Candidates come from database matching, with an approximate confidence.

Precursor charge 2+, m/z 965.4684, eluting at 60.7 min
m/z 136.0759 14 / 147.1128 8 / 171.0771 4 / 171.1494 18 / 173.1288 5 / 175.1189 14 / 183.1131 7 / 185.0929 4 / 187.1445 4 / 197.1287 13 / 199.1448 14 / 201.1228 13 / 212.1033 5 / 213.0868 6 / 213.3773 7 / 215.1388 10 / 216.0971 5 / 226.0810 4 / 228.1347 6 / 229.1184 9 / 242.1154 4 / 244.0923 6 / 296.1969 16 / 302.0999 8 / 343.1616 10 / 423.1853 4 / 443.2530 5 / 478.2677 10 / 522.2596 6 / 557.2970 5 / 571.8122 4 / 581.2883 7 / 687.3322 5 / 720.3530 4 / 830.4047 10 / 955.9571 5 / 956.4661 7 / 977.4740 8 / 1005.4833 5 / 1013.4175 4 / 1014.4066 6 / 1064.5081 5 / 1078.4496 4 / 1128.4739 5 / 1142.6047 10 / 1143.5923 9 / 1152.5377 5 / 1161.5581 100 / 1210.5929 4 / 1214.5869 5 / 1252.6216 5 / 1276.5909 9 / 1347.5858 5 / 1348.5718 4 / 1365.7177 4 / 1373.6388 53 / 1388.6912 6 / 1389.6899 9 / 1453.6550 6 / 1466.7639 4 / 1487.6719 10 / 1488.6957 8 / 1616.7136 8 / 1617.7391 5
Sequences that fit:
- LTVENPDPSFSYEYLR (prob. 99%)
PTMs: none
Formula: C88H128N20O29
Theoretical neutral mass: 1928.9156 Da
Mass error: +3.4 ppm
Share of listed intensity explained: 64%
Backbone bonds with an ion: 10 of 15
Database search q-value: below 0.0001
Precursor neutral mass: 1928.922 Da
Interpreted peaks: 136.0759 [imm(Y)], 173.1288 [int(TV-CO)], 175.1189 [y1], 183.1131 [int(TV-H2O)], 185.0929 [int(PS)], 187.1445 [a2], 197.1287 [b2-H2O], 201.1228 [int(TV)], 212.1033 [int(NP)], 213.0868 [int(PD)], 215.1388 [b2], 216.0971 [int(EN-CO)], 226.0810 [int(EN-H2O)], 229.1184 [int(VE)], 244.0923 [int(EN)], 296.1969 [b3-H2O], 343.1616 [int(VEN)], 443.2530 [b4], 557.2970 [b5], 581.2883 [y9^2], 687.3322 [y11^2], 830.4047 [y6], 956.4661 [p-H2O^2], 977.4740 [y7], 1064.5081 [y8], 1161.5581 [y9], 1276.5909 [y10], 1373.6388 [y11], 1487.6719 [y12], 1616.7136 [y13]

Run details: The biological material was derived from Maribacter sp. MAR_2009_72. Sample details: strain: MAR_2009_72 (DSM 29384); material: cells; medium: HaHa_100V with 0.3 g/L casamino acids; treatment: galactose; dose: 2 g/L; time: harvest at OD600 0.25. For digestion, trypsin was used. Fragmentation was carried out by HCD, with Q Exactive HF as the instrument.